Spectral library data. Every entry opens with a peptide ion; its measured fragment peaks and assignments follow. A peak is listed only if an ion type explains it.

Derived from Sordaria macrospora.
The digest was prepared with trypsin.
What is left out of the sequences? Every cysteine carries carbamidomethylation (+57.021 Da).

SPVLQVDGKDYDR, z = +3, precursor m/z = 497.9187
157.097: 793 (a2), 169.133: 542 (internal PV-28), 175.119: 517 (y1), 185.092: 533 (b2), 185.164: 239 (internal VL-28), 186.123: 116 (internal GK), 197.128: 318 (internal PV), 200.139: 103 (internal QV-28), 213.159: 134 (internal VL), 228.135: 25 (internal QV)
242.149: 519 (internal LQ), 266.149: 117 (b3-18), 284.159: 285 (b3), 290.147: 34 (y2), 301.150: 25 (internal DGK), 310.212: 76 (internal PVL), 341.218: 234 (internal VLQ), 348.667: 38 (y5^2), 377.179: 530 (y6^2), 397.242: 43 (b4)
434.693: 136 (y7^2), 438.270: 63 (internal PVLQ), 453.208: 510 (y3), 468.907: 340 (y12^3), 484.228: 202 (y8^2), 539.744: 297 (y9-17^2), 568.234: 822 (y4), 595.786: 36 (y10-18^2), 652.364: 32 (internal PVLQVD), 696.328: 86 (y5)
702.854: 102 (y12^2), 736.326: 32 (y6-17), 753.350: 710 (y6), 850.370: 31 (y7-18), 851.356: 32 (y7-17), 868.377: 957 (y7), 949.428: 68 (y8-18), 950.416: 23 (y8-17), 967.444: 999 (y8), 1095.498: 584 (y9)
1307.655: 709 (y11)
How sure: 0.99

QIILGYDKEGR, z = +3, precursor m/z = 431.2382
101.071: 40 (a1), 136.076: 296 (Imm-Y), 158.091: 17 (y1-17), 171.112: 16 (internal LG), 175.119: 46 (y1), 193.097: 96 (internal GY-28), 199.180: 170 (internal II-28), 214.155: 115 (a2), 221.092: 31 (internal GY), 224.140: 169 (b2-18)
227.175: 56 (internal II), 232.140: 161 (y2), 236.628: 19 (y4-17^2), 242.150: 17 (b2), 244.129: 33 (internal DK), 245.142: 40 (y4^2), 284.196: 15 (internal ILG), 293.653: 14 (y5-18^2), 302.655: 55 (y5^2), 337.223: 104 (b3-18)
338.207: 44 (b3-17), 343.172: 12 (y3-18), 361.183: 217 (y3), 384.188: 92 (y6^2), 403.694: 12 (y7-18^2), 449.205: 18 (internal LGYD), 450.306: 33 (b4-18), 460.232: 12 (y8-18^2), 489.277: 264 (y4), 507.329: 136 (b5-18)
525.781: 84 (y9^2), 604.304: 322 (y5), 670.392: 18 (b6-18), 767.362: 54 (y6), 785.415: 39 (b7-18), 824.389: 999 (y7), 937.475: 635 (y8)
How sure: 0.99

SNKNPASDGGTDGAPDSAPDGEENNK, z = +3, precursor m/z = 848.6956
185.092: 26 (internal PD-28), 202.084: 10 (b2), 213.087: 86 (internal PD), 226.118: 12 (internal GAP), 282.108: 35 (internal PDS-18), 300.118: 67 (internal PDS), 371.156: 95 (internal PASD), 375.198: 33 (y3), 399.152: 11 (internal PDGE), 444.218: 59 (b4)
504.240: 39 (y4), 583.234: 12 (internal PDSAPD), 612.310: 22 (b6), 690.304: 144 (y6), 699.334: 14 (b7), 805.332: 57 (y7), 814.371: 18 (b8), 884.362: 22 (y8-18), 885.365: 82 (y8-17), 902.383: 906 (y8)
973.428: 64 (y9), 1060.467: 95 (y10), 1127.446: 11 (b12-17), 1144.469: 21 (b12), 1175.465: 82 (y11), 1254.540: 111 (b14-18), 1255.526: 93 (b14-17), 1272.534: 999 (b14)
How sure: 0.99

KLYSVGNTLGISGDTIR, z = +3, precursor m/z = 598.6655
136.076: 62 (Imm-Y), 143.118: 78 (internal LG-28), 158.092: 52 (y1-17), 171.113: 20 (internal LG), 173.129: 12 (internal IS-28), 175.120: 78 (y1), 201.123: 40 (internal IS), 242.188: 15 (b2), 288.200: 14 (y2), 389.250: 180 (y3)
405.249: 21 (b3), 423.225: 21 (b8-18^2), 423.729: 31 (b8-17^2), 432.232: 19 (b8^2), 466.268: 18 (y9^2), 504.275: 41 (y4), 561.300: 251 (y5), 591.348: 63 (b5), 648.330: 853 (y6), 761.410: 69 (y7)
762.417: 179 (b7), 800.419: 26 (y8-18), 818.435: 999 (y8), 845.442: 128 (b8-18), 863.459: 256 (b8), 931.516: 44 (y9), 976.554: 15 (b9), 1015.560: 35 (b10-18), 1033.565: 158 (b10)
How sure: 0.99

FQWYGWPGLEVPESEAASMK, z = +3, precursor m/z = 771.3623
169.133: 12 (internal VP-28), 197.129: 11 (internal VP), 199.107: 47 (internal PE-28), 227.102: 60 (internal PE), 243.134: 33 (internal LE), 244.107: 20 (internal GW), 259.107: 24 (b2-17), 268.165: 58 (internal PGL), 276.134: 124 (b2), 278.153: 21 (y2)
314.133: 14 (internal PES), 322.154: 12 (internal WY-28), 350.149: 10 (internal WY), 365.184: 46 (y3), 397.207: 240 (internal PGLE), 407.170: 46 (internal WYG), 436.220: 36 (y4), 443.175: 18 (internal PESE), 462.213: 50 (b3), 496.274: 71 (internal PGLEV)
507.260: 55 (y5), 514.216: 18 (internal PESEA), 593.249: 13 (internal WYGW), 636.294: 19 (y6), 682.296: 35 (b5), 723.335: 169 (y7), 840.377: 54 (a6), 851.343: 12 (b6-17), 852.368: 114 (y8), 868.380: 146 (b6)
931.418: 46 (y9-18), 949.428: 999 (y9), 1022.447: 67 (b8), 1048.494: 90 (y10), 1135.515: 13 (b9), 1177.527: 54 (y11), 1264.562: 31 (b10)
How sure: 0.99